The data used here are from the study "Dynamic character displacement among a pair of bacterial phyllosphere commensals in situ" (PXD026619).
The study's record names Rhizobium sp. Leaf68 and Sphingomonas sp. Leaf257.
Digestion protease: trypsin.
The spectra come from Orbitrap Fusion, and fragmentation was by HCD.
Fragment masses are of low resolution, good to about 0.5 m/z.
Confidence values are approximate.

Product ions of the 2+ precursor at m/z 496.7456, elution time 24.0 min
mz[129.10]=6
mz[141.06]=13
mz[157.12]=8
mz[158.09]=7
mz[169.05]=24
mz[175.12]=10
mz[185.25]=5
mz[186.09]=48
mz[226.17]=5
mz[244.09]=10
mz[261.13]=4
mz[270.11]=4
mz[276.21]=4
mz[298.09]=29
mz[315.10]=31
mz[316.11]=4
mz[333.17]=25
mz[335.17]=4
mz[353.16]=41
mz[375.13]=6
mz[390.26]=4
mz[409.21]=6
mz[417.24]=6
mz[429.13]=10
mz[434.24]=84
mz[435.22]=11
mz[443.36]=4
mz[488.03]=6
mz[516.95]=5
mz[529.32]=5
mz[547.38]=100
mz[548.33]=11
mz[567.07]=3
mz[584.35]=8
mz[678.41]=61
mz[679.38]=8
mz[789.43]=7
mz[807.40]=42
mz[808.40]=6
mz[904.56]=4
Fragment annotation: y1-H2O at 157.12, b2-NH3 at 169.05, y1 at 175.12, b2 at 186.09, y2 at 276.21, b3-NH3 at 298.09, b3 at 315.10, y3 at 333.17, y4-NH3 at 417.24, b4-NH3 at 429.13, y4 at 434.24, y4 iso1 at 435.22, y5-H2O at 529.32, y5 at 547.38, y5 iso1 at 548.33, y6 at 678.41, y6 iso1 at 679.38, y7-H2O at 789.43, y7 at 807.40, y7 iso1 at 808.40
Proposed peptides:
* ANEMLTGTR, almost certain
Formula: C39H69N13O15S
Monoisotopic mass: 991.4757 Da
From protein: Fumarate hydratase class II (fumC, A0A7Y7QTB2)
Position in protein: 114-122
Residues whose order the peaks leave open: A1-N2